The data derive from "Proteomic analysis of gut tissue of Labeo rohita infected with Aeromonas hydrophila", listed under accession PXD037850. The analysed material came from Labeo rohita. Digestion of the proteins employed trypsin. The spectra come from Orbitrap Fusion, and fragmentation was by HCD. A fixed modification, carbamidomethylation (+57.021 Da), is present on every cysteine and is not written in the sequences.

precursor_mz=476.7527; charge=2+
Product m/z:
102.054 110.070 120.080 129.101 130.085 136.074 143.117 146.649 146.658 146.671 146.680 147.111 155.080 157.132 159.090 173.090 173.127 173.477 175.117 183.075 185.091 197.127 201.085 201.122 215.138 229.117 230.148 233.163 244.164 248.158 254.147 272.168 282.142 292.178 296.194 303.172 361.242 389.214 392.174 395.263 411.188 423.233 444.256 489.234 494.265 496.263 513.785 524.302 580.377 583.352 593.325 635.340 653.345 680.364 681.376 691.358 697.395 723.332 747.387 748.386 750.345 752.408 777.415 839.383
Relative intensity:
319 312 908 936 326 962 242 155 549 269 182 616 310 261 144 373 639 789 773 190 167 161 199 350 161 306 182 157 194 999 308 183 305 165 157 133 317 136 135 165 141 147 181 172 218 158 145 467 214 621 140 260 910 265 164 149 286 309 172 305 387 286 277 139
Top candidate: EAVEYITK
Match probability: 99%
Mods: none
Elemental formula: C43H69N9O15
Precursor error: -0.5 ppm
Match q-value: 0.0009
Peaks accounted for:
248.158 → y2
136.074 → immonium Y
129.101 → y1-18
653.345 → y5
147.111 → y1
524.302 → y4
173.090 → a2
130.085 → y1-17
102.054 → a1
361.242 → y3
282.142 → b3-18
752.408 → y6
635.340 → y5-18
201.085 → b2
183.075 → b2-18
230.148 → y2-18
392.174 → internal VEY